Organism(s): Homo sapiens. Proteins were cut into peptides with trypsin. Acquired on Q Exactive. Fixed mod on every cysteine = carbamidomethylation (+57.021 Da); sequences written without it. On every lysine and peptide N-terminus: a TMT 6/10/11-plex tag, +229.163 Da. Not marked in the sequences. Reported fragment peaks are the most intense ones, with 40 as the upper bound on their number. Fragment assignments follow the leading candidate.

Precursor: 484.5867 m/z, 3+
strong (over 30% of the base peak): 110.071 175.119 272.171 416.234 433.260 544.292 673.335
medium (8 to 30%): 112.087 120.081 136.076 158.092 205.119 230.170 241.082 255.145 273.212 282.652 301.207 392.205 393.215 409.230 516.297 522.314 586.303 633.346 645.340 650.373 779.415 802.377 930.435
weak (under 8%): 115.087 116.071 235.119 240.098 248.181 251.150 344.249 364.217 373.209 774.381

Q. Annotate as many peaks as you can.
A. 175.119: y1 +R, 272.171: y2 +P, 409.230: y3 +H, 205.119: y3++, 522.314: y4 +I, 650.373: y5 +Q, 779.415: y6 +E, 301.207: b1 +A, 416.234: b2 +D, 544.292: b3 +Q, 673.335: b4 +E, 802.377: b5 +E, 930.435: b6 +Q, 158.092: y1-NH3, 255.145: y2-NH3, 392.205: y3-NH3, 633.346: y5-NH3, 273.212: a1, 516.297: a3, 645.340: a4, 774.381: a5, 235.119: internal HP, 251.150: internal IH, 110.071: imm H, 112.087: imm R-NH3, 230.170: cleaved tag

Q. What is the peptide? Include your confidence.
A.
1) ADQEEQIHPR (99%)

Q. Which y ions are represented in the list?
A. y1, y2, y3, y4, y5 and y6.

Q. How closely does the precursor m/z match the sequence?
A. Expected m/z 484.5862; deviation +1.0 ppm.

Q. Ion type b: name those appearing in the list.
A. b1, b2, b3, b4, b5 and b6.